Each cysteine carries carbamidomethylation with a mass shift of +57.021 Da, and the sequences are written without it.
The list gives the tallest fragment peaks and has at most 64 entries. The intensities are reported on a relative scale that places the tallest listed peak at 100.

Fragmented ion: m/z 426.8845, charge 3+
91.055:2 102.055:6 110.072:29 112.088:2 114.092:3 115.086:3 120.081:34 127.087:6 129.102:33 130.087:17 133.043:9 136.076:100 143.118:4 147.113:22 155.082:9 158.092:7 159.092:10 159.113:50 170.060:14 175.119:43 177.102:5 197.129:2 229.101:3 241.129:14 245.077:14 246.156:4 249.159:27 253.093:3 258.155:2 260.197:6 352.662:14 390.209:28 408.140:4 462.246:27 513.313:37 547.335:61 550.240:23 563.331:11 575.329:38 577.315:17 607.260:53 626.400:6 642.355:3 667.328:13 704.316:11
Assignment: TRFGLPGCGSAR
Confidence: 0.99
Other contenders: nothing close
Modified residues: only the fixed ones
Formula: C53H87N19O16S
Mass error: +1.4 ppm
Explained intensity: 45%
Cleavages seen: 8 of 11
Precursor neutral mass: 1277.632 Da
Residues whose order the peaks leave open: T1-R2, F3-G4, G9-S10
Ion assignments:
112.088  imm. R-NH3
120.081  imm. F
133.043  imm. C(cam)
158.092  y1-NH3
175.119  y1
241.129  b2-NH3
246.156  y2
258.155  b2
352.662  y7++
390.209  y4
462.246  b4
547.335  a5
550.240  y5
575.329  b5
607.260  y6
704.316  y7

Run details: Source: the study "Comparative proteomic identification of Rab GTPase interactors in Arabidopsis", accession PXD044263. The material is from Arabidopsis thaliana. Sample details: strain: Col-0; material: roots; treatment: naphthyl acetic acid; dose: 5 µM; time: 3 days after treatment (17 days growth); medium: 0.3x Murashige and Skoog, 1% sucrose, liquid; extract: anti-GFP co-immunoprecipitation of crosslinked microsomes. Cleaved with trypsin. Measurements were performed with Q Exactive as the instrument.